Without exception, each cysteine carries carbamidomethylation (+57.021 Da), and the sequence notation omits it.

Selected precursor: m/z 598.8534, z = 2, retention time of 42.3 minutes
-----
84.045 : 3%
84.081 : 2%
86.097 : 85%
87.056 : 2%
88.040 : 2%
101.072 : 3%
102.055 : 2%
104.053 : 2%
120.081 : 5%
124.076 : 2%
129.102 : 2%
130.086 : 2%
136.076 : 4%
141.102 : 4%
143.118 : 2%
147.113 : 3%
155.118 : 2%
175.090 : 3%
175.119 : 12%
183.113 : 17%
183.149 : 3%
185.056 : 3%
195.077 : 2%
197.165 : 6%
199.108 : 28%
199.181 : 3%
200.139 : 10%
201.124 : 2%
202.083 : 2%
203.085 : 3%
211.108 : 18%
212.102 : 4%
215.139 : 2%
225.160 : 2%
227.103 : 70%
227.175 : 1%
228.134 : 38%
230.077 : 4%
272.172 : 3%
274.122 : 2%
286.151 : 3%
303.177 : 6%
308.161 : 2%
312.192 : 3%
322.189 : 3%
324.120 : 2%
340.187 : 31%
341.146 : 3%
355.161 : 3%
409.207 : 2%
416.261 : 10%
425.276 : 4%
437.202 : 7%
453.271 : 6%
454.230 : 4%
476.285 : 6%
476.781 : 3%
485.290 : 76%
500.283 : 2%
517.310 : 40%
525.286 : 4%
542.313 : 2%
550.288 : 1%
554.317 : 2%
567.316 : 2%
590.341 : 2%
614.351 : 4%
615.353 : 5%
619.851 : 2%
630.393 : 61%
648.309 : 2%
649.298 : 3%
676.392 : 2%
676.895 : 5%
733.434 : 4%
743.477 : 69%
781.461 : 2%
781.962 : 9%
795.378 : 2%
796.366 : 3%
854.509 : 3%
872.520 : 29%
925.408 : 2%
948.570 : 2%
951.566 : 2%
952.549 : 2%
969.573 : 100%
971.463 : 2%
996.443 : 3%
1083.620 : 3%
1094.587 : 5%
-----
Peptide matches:
1. INPEIITLQR: 0.99
Modifications: none
Bond coverage: 9 of 9
Organism: Synechocystis sp.
Neutral mass: 1195.692 Da
Assignments: y1 = 175.119, y2 = 303.177, y3 = 416.261, y4 = 517.310, y5 = 630.393, y6 = 743.477, y7 = 872.520, y8 = 969.573, y8++ = 485.290, y9 = 1083.620, y9++ = 542.313, b2 = 228.134, b4 = 454.230, b5 = 567.316, y2-NH3 = 286.151, y4-NH3 = 500.283, y7-H2O = 854.509, y8-H2O = 951.566, y8-NH3 = 952.549, y8-H2O++ = 476.285, y8-NH3++ = 476.781, b2-NH3 = 211.108, b3-NH3 = 308.161, b4-NH3 = 437.202, b5-NH3 = 550.288, a2 = 200.139, precursor-NH3++ = 590.341, internal PE-CO = 199.108, internal II-CO = 199.181, internal NP = 212.102, internal IT = 215.139, internal PE = 227.103, internal II = 227.175, internal PEI = 340.187, internal NPE = 341.146, internal PEII = 453.271, internal PEIIT = 554.317, immonium E-H2O = 84.045, immonium L/I = 86.097, immonium N = 87.056, immonium Q = 101.072, immonium E = 102.055

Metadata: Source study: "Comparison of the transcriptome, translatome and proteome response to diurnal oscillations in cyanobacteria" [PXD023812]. Source species: Synechocystis sp. PCC 6803 substr. GT-I. Sample details: strain: PCC 6803 substrain GT-I; material: cells; medium: BG-11; setting: turbidostat photobioreactor, artificial day-night light regime, 7% CO2. Digestion was done with trypsin. MS/MS on Q Exactive HF, fragmentation by HCD.